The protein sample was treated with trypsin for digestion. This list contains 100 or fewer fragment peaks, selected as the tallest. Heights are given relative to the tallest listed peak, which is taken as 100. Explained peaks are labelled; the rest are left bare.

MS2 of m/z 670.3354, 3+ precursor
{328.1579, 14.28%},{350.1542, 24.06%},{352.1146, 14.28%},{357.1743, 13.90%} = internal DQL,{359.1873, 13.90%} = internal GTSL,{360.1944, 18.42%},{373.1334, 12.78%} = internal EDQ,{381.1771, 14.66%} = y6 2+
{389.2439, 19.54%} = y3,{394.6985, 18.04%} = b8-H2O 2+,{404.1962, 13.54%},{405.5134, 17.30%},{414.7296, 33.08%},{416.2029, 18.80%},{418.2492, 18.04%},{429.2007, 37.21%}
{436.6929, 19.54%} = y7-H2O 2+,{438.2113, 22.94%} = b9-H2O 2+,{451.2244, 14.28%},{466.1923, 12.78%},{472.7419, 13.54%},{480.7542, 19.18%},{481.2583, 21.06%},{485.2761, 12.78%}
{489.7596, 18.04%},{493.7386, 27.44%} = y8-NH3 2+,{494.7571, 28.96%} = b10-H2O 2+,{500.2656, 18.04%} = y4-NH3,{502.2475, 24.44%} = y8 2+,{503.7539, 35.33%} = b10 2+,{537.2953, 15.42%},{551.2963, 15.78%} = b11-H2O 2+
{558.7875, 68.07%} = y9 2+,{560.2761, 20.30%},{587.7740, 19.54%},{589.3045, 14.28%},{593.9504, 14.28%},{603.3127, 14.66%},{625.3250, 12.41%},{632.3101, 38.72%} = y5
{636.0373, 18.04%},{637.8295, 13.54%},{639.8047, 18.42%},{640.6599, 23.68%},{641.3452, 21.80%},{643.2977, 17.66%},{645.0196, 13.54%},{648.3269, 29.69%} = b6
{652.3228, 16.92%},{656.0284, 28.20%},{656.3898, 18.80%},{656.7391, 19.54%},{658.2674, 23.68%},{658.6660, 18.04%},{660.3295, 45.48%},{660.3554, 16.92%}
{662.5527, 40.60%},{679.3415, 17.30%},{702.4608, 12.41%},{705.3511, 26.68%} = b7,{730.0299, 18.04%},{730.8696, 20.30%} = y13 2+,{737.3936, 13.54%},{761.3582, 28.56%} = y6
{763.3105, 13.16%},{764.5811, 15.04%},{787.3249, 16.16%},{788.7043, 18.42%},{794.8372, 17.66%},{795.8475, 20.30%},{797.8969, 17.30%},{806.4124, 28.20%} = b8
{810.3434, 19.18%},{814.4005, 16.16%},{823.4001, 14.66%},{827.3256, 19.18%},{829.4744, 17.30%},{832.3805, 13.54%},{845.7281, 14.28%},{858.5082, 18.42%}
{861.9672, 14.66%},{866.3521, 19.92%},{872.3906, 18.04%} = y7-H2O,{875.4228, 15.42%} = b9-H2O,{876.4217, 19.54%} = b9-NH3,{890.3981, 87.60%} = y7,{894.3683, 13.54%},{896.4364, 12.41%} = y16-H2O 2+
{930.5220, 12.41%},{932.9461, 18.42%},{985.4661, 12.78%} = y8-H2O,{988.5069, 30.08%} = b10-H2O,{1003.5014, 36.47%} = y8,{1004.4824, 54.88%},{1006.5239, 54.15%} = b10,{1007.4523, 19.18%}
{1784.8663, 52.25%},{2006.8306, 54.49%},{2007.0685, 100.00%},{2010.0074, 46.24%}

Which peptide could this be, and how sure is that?
AKGYEVGTSLLEEDQLEK (prob. 99%)

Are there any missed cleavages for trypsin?
No cut occurred after K2, so the count is 1.

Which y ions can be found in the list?
y3, y5, y6, y7, y8, y9 and y13.

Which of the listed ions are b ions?
b6, b7, b8 and b10.

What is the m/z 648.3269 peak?
It is b6 at m/z 648.3269: the first 6 residues (AKGYEV), charge 1+.